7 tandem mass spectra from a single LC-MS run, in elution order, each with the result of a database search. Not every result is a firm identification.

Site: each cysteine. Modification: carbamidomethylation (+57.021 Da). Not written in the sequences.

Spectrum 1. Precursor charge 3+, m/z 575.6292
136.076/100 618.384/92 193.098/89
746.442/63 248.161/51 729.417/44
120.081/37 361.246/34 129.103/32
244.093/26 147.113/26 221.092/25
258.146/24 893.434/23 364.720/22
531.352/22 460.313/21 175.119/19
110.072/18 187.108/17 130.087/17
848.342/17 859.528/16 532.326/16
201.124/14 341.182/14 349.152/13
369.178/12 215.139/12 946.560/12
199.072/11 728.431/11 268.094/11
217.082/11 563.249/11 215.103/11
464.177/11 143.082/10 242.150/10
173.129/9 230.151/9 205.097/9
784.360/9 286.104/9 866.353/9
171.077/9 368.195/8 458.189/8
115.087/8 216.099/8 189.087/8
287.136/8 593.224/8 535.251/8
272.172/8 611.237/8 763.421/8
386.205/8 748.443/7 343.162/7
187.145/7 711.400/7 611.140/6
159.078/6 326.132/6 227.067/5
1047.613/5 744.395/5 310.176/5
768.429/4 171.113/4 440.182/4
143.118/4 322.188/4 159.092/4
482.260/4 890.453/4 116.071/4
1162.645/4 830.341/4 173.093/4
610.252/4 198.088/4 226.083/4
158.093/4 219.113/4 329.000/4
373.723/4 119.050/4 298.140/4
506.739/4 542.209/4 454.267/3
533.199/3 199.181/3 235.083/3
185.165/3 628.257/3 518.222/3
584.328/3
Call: GYQDVDTSLQSAVITK
How sure: secure, 99%
Precursor error: +1.7 ppm; Order not fixed by the main ion series: G1-Y2
Fragment assignments: 147.113: y1 +K | 248.161: y2 +T | 361.246: y3 +I | 460.313: y4 +V | 531.352: y5 +A | 618.384: y6 +S | 746.442: y7 +Q | 373.723: y7++ | 859.528: y8 +L | 946.560: y9 +S | 1047.613: y10 +T | 1162.645: y11 +D | 221.092: b2 +GY | 349.152: b3 +Q | 464.177: b4 +D | 563.249: b5 +V | 866.353: b8 +DTS | 129.103: y1-H2O | 130.087: y1-NH3 | 230.151: y2-H2O | 116.071: y2-NH3++ | 728.431: y7-H2O | 729.417: y7-NH3 | 364.720: y7-H2O++ | 744.395: y14-NH3++ | 848.342: b8-H2O | 193.098: a2 | 535.251: a5 | 143.118: int. AV-CO | 159.078: int. SA | 171.077: int. TS-H2O | 171.113: int. AV | 173.129: int. SL-CO | 187.108: int. DV-CO | 187.145: int. IT-CO | 189.087: int. TS | 198.088: int. QS-H2O | 199.072: int. DT-H2O | 201.124: int. SL | 215.103: int. DV | 215.139: int. IT | 216.099: int. QS | 217.082: int. DT | 242.150: int. LQ | 244.093: int. QD | 258.146: int. SAV | 287.136: int. QSA | 343.162: int. QDV | 386.205: int. QSAV | 458.189: int. QDVD | 136.076: immonium Y

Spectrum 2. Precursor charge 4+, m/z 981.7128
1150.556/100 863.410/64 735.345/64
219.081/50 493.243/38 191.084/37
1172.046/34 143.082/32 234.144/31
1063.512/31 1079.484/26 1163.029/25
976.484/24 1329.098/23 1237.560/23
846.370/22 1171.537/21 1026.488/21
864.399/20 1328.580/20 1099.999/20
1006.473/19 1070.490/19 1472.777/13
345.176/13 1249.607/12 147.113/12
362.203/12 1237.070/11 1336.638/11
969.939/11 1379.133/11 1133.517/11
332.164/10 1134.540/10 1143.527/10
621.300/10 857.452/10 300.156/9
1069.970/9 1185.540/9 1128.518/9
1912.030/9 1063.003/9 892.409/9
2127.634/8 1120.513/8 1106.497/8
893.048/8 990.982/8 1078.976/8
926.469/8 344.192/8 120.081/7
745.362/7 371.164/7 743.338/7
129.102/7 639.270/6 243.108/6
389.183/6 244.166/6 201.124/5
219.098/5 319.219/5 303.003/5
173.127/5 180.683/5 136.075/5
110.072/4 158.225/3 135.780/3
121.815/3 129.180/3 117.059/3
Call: SMIGEPTN[+0.9840]FVHTAHVGSGDLFSGMNSVSSIQNQMQSK
How sure: probable, 85%
Competing matches: something unlisted (outside chance, 15%)
Precursor error: +7.6 ppm; Order not fixed by the main ion series: S1-M2, E5-S17, G18-D19
Fragment assignments: 147.113: y1 +K | 234.144: y2 +S | 362.203: y3 +Q | 493.243: y4 +M | 621.300: y5 +Q | 735.345: y6 +N | 863.410: y7 +Q | 976.484: y8 +I | 1063.512: y9 +S | 1150.556: y10 +S | 1249.607: y11 +V | 1336.638: y12 +S | 1079.484: y20++ | 219.081: b2 +SM | 332.164: b3 +I | 389.183: b4 +G | 969.939: b19++ | 1026.488: b20++ +L | 1099.999: b21++ +F | 1143.527: b22++ +S | 1172.046: b23++ +G | 1237.560: b24++ +M | 892.409: b26+++ +NS | 129.102: y1-H2O | 344.192: y3-H2O | 345.176: y3-NH3 | 846.370: y7-NH3 | 1133.517: y10-NH3 | 1070.490: y20-H2O++ | 1134.540: b22-H2O++ | 1163.029: b23-H2O++ | 1329.098: b26-H2O++ | 1379.133: b27-NH3++ | 191.084: a2 | 173.127: int. SI-CO | 201.124: int. SI | 243.108: int. QN | 300.156: int. IGE | 371.164: int. QNQ | 110.072: immonium H | 120.081: immonium F

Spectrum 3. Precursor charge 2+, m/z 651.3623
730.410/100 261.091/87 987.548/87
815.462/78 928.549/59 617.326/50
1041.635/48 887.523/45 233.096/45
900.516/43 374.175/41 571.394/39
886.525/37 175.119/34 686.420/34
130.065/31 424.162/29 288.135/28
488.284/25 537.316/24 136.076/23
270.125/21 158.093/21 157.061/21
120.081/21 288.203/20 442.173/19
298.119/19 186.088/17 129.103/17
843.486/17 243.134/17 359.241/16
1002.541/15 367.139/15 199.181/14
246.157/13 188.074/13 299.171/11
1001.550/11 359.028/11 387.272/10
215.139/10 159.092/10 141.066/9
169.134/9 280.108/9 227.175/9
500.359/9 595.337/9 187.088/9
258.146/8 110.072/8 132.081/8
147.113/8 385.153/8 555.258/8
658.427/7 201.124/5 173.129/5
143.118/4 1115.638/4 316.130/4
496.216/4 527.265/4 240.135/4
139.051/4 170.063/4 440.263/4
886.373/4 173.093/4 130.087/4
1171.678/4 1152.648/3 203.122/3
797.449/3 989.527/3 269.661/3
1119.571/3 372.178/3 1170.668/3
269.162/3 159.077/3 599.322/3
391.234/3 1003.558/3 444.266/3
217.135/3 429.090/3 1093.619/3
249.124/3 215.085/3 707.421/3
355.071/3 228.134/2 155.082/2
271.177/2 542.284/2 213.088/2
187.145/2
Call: MELLEDALVLR
How sure: secure, 99%
Precursor error: +3.1 ppm; Order not fixed by the main ion series: none
Fragment assignments: 175.119: y1 +R | 288.203: y2 +L | 387.272: y3 +V | 500.359: y4 +L | 571.394: y5 +A | 686.420: y6 +D | 815.462: y7 +E | 928.549: y8 +L | 1041.635: y9 +L | 1170.668: y10 +E | 261.091: b2 +ME | 374.175: b3 +L | 158.093: y1-NH3 | 271.177: y2-NH3 | 797.449: y7-H2O | 233.096: a2 | 1171.678: y10 iso1

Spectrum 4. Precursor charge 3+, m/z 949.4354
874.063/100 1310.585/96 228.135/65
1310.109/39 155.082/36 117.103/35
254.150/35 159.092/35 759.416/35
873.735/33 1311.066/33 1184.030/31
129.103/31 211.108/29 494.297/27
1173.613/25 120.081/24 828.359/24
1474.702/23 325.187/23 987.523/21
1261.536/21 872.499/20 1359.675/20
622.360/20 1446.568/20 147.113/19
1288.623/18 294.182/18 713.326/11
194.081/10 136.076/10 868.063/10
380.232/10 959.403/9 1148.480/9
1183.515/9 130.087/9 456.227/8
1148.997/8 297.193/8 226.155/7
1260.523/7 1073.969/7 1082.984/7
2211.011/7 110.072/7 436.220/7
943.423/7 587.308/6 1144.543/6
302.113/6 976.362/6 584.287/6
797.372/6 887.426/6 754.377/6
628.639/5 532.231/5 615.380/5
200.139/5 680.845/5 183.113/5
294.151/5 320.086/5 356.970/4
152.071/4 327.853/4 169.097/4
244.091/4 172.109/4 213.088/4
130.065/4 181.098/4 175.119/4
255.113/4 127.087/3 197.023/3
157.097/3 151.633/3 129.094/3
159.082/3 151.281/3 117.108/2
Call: VQPGVAMQEDMWDADWDLHQSLFK
How sure: secure, 99%
Precursor error: +0.1 ppm; Order not fixed by the main ion series: V1-Q2, G4-V5, A6-W12, S21-L22
Fragment assignments: 147.113: y1 +K | 294.182: y2 +F | 494.297: y4 +SL | 622.360: y5 +Q | 759.416: y6 +H | 872.499: y7 +L | 987.523: y8 +D | 1173.613: y9 +W | 587.308: y9++ | 1288.623: y10 +D | 1359.675: y11 +A | 1474.702: y12 +D | 1183.515: y19++ | 228.135: b2 +VQ | 325.187: b3 +P | 129.103: y1-H2O | 130.087: y1-NH3 | 1073.969: y17-NH3++ | 211.108: b2-NH3 | 200.139: a2 | 297.193: a3 | 943.423: prec-H2O+++ | 127.087: int. PG-CO | 155.082: int. PG | 157.097: int. GV | 254.150: int. PGV | 302.113: int. WD | 456.227: int. PGVAM | 584.287: int. PGVAMQ | 110.072: immonium H | 120.081: immonium F | 159.092: immonium W

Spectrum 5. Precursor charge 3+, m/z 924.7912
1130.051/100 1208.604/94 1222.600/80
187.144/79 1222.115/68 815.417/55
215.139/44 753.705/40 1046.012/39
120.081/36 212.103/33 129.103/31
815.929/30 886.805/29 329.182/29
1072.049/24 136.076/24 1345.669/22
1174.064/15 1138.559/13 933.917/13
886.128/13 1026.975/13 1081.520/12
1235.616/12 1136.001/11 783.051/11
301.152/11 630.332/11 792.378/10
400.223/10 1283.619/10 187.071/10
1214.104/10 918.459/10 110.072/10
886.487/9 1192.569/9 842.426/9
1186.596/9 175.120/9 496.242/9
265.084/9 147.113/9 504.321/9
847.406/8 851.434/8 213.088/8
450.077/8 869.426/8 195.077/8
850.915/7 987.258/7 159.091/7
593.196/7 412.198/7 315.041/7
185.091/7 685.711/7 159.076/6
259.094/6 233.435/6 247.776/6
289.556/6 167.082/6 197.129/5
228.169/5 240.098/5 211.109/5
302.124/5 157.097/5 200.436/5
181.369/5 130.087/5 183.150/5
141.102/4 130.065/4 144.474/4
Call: TLNPSPAGWFVQQHPELELMSSFR via the M+1 peak
How sure: probable, 90%
Order not fixed by the main ion series: T1-L2, P4-S5, G8-F10, V11-Q13, P15-L17, E18-M20, S21-F23
Fragment assignments: 175.120: y1 +R | 496.242: y4 +SSF | 869.426: y7 +ELM | 1208.604: y10 +PEL | 1345.669: y11 +H | 850.915: y14++ +VQQ | 1046.012: y17++ +GWF | 1081.520: y18++ +A | 1130.051: y19++ +P | 1222.115: y21++ +PS | 215.139: b2 +TL | 329.182: b3 +N | 1138.559: b20++ | 792.378: y13-H2O++ | 842.426: y14-NH3++ | 197.129: b2-H2O | 187.144: a2 | 918.459: prec-H2O+++ | 157.097: int. PS-CO | 167.082: int. PS-H2O | 185.091: int. PS | 212.103: int. NP | 412.198: int. PAGW | 110.072: immonium H | 120.081: immonium F | 159.091: immonium W

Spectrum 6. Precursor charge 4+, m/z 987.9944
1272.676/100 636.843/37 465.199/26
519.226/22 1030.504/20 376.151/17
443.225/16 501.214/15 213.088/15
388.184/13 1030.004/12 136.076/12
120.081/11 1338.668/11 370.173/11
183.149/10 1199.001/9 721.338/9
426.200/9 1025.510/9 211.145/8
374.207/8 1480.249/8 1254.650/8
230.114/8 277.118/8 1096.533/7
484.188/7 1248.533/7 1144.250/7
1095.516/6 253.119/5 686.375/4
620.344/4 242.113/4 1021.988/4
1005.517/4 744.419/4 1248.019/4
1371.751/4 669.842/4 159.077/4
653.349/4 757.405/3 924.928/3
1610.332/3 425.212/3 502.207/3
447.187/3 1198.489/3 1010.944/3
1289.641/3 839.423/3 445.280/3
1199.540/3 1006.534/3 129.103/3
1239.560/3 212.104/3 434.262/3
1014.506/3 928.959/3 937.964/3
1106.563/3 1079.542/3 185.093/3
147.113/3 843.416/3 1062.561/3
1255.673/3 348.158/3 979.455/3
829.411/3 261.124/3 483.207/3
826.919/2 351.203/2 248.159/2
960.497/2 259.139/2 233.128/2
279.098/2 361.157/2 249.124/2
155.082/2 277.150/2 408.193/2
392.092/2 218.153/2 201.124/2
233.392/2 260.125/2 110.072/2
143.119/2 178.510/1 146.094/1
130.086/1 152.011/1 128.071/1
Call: TGTQMPIYVTGITNHQNPFSFGNAVPGLTFHWSVTK via the M+1 peak
How sure: favoured, 75%
Competing matches: TGTQMPIYVTGITNHQNPFSFGN[+0.9840]AVPGLTFHWSVTK (outside chance, 5%); something unlisted (outside chance, 20%)
Fragment assignments under the best match: 147.113: y1 +K | 248.159: y2 +T | 434.262: y4 +SV | 620.344: y5 +W | 757.405: y6 +H | 1005.517: y8 +TF | 1272.676: y11 +PGL | 636.843: y11++ | 1371.751: y12 +V | 686.375: y12++ | 1610.332: y29++ | 159.077: b2 +TG | 260.125: b3 +T | 388.184: b4 +Q | 519.226: b5 +M | 928.959: b17++ | 1338.668: b25++ | 129.103: y1-H2O | 130.086: y1-NH3 | 1254.650: y11-H2O | 242.113: b3-H2O | 370.173: b4-H2O | 501.214: b5-H2O | 155.082: int. PG | 183.149: int. PI-CO | 201.124: int. VT | 211.145: int. PI | 212.104: int. NP | 230.114: int. TQ | 249.124: int. TF | 361.157: int. TQM | 374.207: int. PIY | 110.072: immonium H | 120.081: immonium F | 136.076: immonium Y

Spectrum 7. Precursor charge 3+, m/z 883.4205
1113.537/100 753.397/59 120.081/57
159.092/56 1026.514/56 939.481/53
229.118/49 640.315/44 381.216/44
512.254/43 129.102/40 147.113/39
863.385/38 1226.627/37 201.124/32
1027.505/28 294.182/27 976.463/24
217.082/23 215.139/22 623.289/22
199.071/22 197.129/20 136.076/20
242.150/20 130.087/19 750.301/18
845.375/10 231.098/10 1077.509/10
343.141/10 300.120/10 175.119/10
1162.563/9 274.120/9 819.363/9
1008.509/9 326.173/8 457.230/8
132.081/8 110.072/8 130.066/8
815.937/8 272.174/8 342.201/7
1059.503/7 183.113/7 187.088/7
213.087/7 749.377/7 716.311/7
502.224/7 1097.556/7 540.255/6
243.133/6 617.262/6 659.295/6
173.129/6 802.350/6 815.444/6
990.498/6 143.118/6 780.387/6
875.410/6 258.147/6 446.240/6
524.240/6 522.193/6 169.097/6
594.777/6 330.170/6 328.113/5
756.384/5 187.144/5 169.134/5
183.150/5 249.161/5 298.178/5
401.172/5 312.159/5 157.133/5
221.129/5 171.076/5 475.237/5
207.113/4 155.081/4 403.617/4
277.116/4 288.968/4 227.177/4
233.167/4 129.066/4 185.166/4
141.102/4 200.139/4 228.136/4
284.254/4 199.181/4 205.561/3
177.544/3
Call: IDLDSDGFLTESELSSWIQMSFK
How sure: secure, 99%
Precursor error: +1.3 ppm; Order not fixed by the main ion series: I1-D2, S5-D6, E11-E13
Fragment assignments: 147.113: y1 +K | 294.182: y2 +F | 381.216: y3 +S | 512.254: y4 +M | 640.315: y5 +Q | 753.397: y6 +I | 939.481: y7 +W | 1026.514: y8 +S | 1113.537: y9 +S | 1226.627: y10 +L | 229.118: b2 +ID | 342.201: b3 +L | 457.230: b4 +D | 659.295: b6 +SD | 716.311: b7 +G | 863.385: b8 +F | 976.463: b9 +L | 1077.509: b10 +T | 129.102: y1-H2O | 130.087: y1-NH3 | 623.289: y5-NH3 | 1008.509: y8-H2O | 845.375: b8-H2O | 1059.503: b10-H2O | 201.124: a2 | 187.144: int. LT-CO | 197.129: int. LT-H2O | 199.071: int. ES-H2O | 213.087: int. TE-H2O | 215.139: int. LT | 217.082: int. ES | 231.098: int. TE | 242.150: int. IQ | 243.133: int. EL | 274.120: int. SW | 120.081: immonium F | 159.092: immonium W

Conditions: Derived from Homo sapiens. The protease used was trypsin. Fragmentation | HCD.